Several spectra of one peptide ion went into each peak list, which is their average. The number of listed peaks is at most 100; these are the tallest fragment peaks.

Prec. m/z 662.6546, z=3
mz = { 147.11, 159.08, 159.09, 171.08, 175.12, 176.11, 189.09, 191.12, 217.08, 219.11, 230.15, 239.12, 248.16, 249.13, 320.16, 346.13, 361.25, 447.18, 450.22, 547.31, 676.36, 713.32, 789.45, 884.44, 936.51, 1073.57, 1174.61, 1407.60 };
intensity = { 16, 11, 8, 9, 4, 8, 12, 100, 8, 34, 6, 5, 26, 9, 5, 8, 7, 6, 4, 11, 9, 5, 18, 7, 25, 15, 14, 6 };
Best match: AFTSEEFTHFLEE(cam)LTK
Confidence: 0.85
Not ruled out: AFTSEEFTHFLE(cam)ELTK 0.10
The doubt is over which residue is modified.
Elemental formula: C91H132N20O30 | Protein: Enolase (eno, P0A6P9) | Protein positions: 267-282 | Taxon: Escherichia coli | Residues whose order the peaks leave open: A1-F2, S4-F7
Annotated peaks under the best match:
mz,ion
191.12,a2
219.11,b2
248.16,y2
936.51,y7
789.45,y6
147.11,y1
1073.57,y8
1174.61,y9
189.09,TS internal
547.31,y4
676.36,y5
249.13,FT internal
171.08,TS-18 internal
346.13,SEE internal
217.08,SE internal
884.44,y14^2+
361.25,y3
447.18,TSEE internal
230.15,y2-18
239.12,TH internal
320.16,b3

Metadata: Sampled organism(s): Escherichia coli. Fragmentation = HCD.